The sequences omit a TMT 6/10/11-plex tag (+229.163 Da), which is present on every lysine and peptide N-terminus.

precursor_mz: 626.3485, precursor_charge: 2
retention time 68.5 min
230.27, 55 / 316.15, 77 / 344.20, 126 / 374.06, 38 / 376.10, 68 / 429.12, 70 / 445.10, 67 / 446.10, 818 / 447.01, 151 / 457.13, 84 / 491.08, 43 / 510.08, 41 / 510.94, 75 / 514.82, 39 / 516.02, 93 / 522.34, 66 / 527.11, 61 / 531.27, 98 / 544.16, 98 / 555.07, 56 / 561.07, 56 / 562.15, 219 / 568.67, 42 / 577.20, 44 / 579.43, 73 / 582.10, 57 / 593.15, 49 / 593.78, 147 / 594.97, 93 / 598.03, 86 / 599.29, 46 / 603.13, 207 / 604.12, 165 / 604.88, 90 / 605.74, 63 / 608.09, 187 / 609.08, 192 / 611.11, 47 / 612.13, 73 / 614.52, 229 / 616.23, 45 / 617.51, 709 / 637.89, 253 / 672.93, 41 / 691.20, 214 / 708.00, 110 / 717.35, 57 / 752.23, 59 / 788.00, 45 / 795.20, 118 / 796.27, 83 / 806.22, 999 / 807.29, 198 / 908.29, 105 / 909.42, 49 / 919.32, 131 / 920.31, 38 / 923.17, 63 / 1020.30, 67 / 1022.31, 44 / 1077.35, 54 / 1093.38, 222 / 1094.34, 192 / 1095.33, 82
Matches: {"NLSFDITGR": "confident, 99%"}
Modified residues: only the fixed ones; Chemical formula: C52[13C]4H91N14[15N]O17; Monoisotopic mass: 1250.6822 Da; Precursor mass error: +0.2 ppm; Intensity explained: 48%; Observed mass: 1250.682 Da; Stretches of unproven order: none
Fragment ions: y4 = 446.10, y4 isotope = 447.01, b2 = 457.13, a3 = 516.02, b3-NH3 = 527.11, b3 = 544.16, y5 = 561.07, precursor-H2O²⁺ = 617.51, b4 = 691.20, y7 = 795.20, b5 = 806.22, b5 isotope = 807.29, y8 = 908.29, y8 isotope = 909.42, b6 = 919.32, b6 isotope = 920.31, b7 = 1020.30, b8 = 1077.35

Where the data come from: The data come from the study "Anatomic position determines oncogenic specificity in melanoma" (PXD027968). The material is from Homo sapiens. Protease: trypsin. These are CID spectra acquired on Orbitrap Fusion Lumos. Expect fragment mass errors of up to 0.5 m/z.